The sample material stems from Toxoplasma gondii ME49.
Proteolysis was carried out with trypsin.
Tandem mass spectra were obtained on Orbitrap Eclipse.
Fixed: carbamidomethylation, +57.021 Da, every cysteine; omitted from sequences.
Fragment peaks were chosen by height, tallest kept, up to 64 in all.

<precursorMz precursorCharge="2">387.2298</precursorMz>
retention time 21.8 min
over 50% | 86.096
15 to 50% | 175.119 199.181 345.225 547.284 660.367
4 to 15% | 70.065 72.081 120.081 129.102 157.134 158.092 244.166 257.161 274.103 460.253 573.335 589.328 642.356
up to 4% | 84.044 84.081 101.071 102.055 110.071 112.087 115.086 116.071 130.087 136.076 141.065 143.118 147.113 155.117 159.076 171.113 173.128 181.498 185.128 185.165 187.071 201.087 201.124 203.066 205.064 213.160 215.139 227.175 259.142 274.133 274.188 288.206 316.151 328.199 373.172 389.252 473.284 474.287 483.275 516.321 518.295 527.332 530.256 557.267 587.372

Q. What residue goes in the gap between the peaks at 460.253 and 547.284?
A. Spacing 87.031 -> serine (S), residue mass 87.032.

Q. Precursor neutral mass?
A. Evaluating 2 × (m/z − 1.00728) gives 772.445 Da.

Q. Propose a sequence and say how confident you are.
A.
- ILSDAVR (prob. 99%)

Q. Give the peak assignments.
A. y1+ (175.119), y2+ (274.188), y3+ (345.225), y4+ (460.253), y5+ (547.284), y6+ (660.367), b2+ (227.175), y1-NH3+ (158.092), y2-NH3+ (257.161), y3-NH3+ (328.199), y5-NH3+ (530.256), y6-H2O+ (642.356), a2+ (199.181), internal AV-CO (143.118), internal DA-CO (159.076), internal AV (171.113), internal LS-CO (173.128), internal DA (187.071), internal LS (201.124), internal SD (203.066), internal SDA (274.103), internal LSD (316.151), internal SDAV (373.172), imm V (72.081), imm L/I (86.096), imm R-NH3 (112.087)